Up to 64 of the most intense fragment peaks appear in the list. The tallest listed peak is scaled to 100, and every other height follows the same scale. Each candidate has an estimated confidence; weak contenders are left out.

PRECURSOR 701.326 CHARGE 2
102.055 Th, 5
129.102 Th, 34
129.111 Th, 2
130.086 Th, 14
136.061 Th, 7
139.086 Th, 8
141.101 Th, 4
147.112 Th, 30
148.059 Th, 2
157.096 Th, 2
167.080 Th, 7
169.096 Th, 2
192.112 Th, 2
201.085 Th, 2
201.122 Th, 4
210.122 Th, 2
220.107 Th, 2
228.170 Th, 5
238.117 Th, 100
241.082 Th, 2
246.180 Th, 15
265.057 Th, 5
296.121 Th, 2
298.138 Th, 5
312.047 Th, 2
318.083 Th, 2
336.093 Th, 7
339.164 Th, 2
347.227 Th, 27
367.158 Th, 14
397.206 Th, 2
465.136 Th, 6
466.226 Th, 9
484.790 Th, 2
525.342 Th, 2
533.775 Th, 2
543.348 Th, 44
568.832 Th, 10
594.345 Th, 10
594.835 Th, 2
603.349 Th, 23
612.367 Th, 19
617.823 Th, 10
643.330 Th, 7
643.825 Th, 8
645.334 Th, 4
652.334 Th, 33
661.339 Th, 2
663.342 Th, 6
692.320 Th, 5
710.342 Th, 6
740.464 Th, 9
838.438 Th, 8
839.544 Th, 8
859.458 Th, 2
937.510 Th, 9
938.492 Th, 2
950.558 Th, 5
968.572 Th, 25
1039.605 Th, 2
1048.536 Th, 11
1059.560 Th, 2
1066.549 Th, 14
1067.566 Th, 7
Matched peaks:
  102.055 immonium E
  129.102 y1-H2O
  130.086 y1-NH3
  141.101 int PA-CO
  147.112 y1
  167.080 b2-H3PO4
  169.096 int PA
  201.085 int AE
  201.122 int VT
  228.170 y2-H2O
  238.117 b3-H3PO4
  246.180 y2
  265.057 b2
  298.138 int PAE
  318.083 b3-H2O
  336.093 b3
  347.227 y3
  367.158 b4-H3PO4
  397.206 int PAEV
  465.136 b4
  466.226 b5-H3PO4
  484.790 y9-H3PO4 2+
  525.342 y5-H2O
  533.775 y9 2+
  543.348 y5
  568.832 y11-H3PO4 2+
  612.367 y6-H3PO4
  617.823 y11 2+
  652.334 p-H3PO4 2+
  692.320 p-H2O 2+
  710.342 y6
  740.464 y7-H3PO4
  838.438 y7
  937.510 y8
  968.572 y9-H3PO4
  1039.605 y10-H3PO4
  1048.536 y9-H2O
  1066.549 y9
Ranked matches:
  S[Phospho]PAEVKS[Phospho]PVTVK 0.99
Mods: phosphorylation on S1 and phosphorylation on S7 | Chemical formula: C55H98N14O24P2 | Theoretical neutral mass: 1400.6354 Da | Bonds covered: 10 of 11 | Protein: Neurofilament heavy polypeptide (Nefh, P16884) | Residues: 660-671 | Taxon: Rattus norvegicus | Observed mass: 1400.637 Da

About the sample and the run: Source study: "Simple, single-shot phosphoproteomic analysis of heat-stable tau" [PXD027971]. Species in the dataset: Macaca mulatta and Rattus norvegicus. Cleavage enzyme: trypsin. Measurements were performed with Q Exactive as the instrument.